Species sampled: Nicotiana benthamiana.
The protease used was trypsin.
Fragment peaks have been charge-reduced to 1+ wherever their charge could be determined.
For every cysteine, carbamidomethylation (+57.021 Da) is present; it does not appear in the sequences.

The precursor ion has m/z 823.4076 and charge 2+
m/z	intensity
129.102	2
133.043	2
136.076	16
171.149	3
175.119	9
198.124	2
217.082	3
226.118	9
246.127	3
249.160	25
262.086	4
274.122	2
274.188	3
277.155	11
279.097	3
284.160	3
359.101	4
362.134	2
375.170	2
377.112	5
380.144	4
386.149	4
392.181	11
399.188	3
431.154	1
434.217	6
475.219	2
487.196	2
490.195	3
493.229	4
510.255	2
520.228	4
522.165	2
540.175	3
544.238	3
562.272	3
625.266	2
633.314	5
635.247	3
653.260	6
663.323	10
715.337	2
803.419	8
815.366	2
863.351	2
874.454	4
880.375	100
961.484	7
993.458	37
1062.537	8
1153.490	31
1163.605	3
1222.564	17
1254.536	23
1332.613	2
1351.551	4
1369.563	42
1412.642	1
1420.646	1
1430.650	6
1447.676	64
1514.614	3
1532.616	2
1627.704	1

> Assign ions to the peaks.
133.043 immonium C(cam); 171.149 a2; 175.119 y1; 386.149 internal PQC; 487.196 internal PQCT; 520.228 y4; 633.314 y5; 715.337 y13-18^2; 803.419 y7; 874.454 y8; 961.484 y9; 1062.537 y10; 1222.564 y11; 1332.613 y12-18; 1430.650 y13-17; 1447.676 y13

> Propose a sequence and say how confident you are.
VVPQCTSAGIIACNR
Posterior probability: 99%

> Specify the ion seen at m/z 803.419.
That peak, m/z 803.419, is y7: the last 7 residues (GIIACNR), charge 1+.

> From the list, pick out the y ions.
y1, y4, y5, y7, y8, y9, y10, y11 and y13.